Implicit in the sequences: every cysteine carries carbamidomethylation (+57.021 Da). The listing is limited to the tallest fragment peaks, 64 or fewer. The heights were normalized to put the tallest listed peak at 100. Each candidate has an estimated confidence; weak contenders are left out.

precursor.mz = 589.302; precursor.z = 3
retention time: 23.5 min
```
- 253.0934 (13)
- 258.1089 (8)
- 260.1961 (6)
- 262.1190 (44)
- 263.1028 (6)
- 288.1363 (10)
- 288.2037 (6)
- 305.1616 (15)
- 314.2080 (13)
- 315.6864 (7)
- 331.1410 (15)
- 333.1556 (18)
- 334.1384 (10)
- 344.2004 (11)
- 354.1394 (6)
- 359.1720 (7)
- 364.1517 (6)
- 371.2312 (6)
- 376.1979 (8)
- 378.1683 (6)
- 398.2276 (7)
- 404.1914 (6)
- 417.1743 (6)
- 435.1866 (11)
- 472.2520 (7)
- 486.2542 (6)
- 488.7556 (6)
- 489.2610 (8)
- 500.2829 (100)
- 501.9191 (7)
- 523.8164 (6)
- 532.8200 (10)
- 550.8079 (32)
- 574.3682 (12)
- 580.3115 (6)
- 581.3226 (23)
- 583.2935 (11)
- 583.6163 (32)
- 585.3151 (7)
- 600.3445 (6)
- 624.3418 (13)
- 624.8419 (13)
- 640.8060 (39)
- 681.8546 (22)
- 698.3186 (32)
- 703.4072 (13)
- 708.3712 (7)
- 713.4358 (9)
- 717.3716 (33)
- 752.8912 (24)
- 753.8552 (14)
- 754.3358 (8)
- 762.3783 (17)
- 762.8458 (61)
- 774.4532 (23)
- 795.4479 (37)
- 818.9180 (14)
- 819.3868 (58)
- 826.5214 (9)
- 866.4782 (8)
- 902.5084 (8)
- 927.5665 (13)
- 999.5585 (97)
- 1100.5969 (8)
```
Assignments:
m/z 574.3682: y5
m/z 703.4072: y6 +E
m/z 774.4532: y7 +A
m/z 902.5084: y8 +Q
m/z 999.5585: y9 +P
m/z 500.2829: y9++
m/z 1100.5969: y10 +T
m/z 550.8079: y10++
m/z 624.3418: y11++ +F
m/z 681.8546: y12++ +D
m/z 717.3716: y13++ +A
m/z 752.8912: y14++ +A
m/z 262.1190: b3 +GGF
m/z 333.1556: b4 +A
m/z 404.1914: b5 +A
m/z 708.3712: y13-H2O++
m/z 305.1616: a4
m/z 376.1979: a5
m/z 583.2935: p-H2O+++
m/z 258.1089: int. AAD
m/z 263.1028: int. DF
m/z 334.1384: int. ADF
m/z 364.1517: int. DFT
m/z 435.1866: int. ADFT
m/z 624.8419: y11++ M+1
Proposed sequence: GGFAADFTPQAEASLKR [0.99]
Molecular formula: C78H120N22O25
Theoretical neutral mass: 1764.8795 Da
Explained intensity: 49%
Backbone bonds with an ion: 10 of 16
Protein: Nicotinamidase (MXAN_7189, Q1CWC1)
Location: 314-330
Species: Myxococcus xanthus
Measured neutral mass: 1764.884 Da
Residues whose order the peaks leave open: G1-F3, A13-R17

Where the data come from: Source organism: Myxococcus xanthus DK 1622. Sample details: strain: DK1622 background; material: cells. Protease used: trypsin. The instrument in this experiment was Orbitrap Exploris 480; ions were fragmented by HCD.